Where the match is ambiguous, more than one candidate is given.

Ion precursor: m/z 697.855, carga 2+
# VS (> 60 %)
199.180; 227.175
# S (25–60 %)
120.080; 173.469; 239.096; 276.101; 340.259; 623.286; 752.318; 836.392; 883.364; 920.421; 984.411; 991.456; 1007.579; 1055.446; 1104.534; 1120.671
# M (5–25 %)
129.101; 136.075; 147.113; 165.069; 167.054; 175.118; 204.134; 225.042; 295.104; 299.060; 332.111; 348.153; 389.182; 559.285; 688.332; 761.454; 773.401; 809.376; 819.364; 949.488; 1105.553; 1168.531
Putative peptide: LLLATMESM(+15.99)NAGK (0.99)
Modified residues: oxidation on M9 | Elemental formula: C58H103N15O20S2 | Organism: Mus musculus | Precursor neutral mass: 1393.695 Da | Stretches of unproven order: S8-A11
Labelled peaks: y1-H2O 129.101 | y1 147.113 | a2 199.180 | y2 204.134 | b2 227.175 | b3 340.259 | y6-CH4SO 559.285 | y6 623.286 | y7 752.318 | y8-CH4SO 819.364 | y8 883.364 | y9 984.411 | y10-CH4SO 991.456 | y10 1055.446 | y11-CH4SO 1104.534 | y11 1168.531

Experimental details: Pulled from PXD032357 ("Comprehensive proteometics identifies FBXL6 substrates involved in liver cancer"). Sample from Mus musculus. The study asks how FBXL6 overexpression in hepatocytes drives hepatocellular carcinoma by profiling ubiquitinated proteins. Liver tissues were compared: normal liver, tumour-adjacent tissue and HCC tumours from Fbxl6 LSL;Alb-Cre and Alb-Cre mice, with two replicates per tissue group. Sample details: material: liver tissue; health: hepatocellular carcinoma. The peptides result from digestion with trypsin. Instrument: Orbitrap Fusion (fragmentation by HCD).